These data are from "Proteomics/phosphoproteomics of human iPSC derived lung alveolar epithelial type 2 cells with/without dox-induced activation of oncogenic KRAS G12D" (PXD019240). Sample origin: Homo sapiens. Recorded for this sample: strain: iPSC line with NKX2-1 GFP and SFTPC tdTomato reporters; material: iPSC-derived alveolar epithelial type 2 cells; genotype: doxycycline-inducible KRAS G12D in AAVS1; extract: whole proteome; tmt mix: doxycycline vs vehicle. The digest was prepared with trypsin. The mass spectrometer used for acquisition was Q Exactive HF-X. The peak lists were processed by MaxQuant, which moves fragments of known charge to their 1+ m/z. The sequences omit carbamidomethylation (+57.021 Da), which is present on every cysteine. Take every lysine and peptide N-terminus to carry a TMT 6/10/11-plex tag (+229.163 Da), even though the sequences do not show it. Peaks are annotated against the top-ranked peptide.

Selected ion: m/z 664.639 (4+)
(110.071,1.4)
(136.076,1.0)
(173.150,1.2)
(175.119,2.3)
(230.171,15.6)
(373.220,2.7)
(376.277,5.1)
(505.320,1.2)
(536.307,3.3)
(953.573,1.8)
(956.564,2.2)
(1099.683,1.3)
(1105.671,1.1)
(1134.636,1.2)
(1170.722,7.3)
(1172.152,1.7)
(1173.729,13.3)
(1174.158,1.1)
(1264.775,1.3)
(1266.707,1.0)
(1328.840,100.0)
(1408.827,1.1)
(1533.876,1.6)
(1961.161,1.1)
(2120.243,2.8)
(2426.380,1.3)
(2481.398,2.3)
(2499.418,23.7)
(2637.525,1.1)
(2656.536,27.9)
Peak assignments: 230.171 cleaved tag, 376.277 y1, 536.307 y2, 2120.243 b13, 1134.636 b6, 1408.827 y8
Putative IDs: {"ACSKQTLSSLKLDCK": "probable"}
Mods: only the fixed ones
Formula: C103[13C]16H207N25[15N]4O33S2
Monoisotopic mass: 2654.5271 Da
Intensity explained: 13%
Bond coverage: 4 of 14
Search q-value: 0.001
Source protein: N-acylneuraminate cytidylyltransferase (CMAS, Q8NFW8)
Organism: Homo sapiens
Stretches of unproven order: A1-T6, S8-D13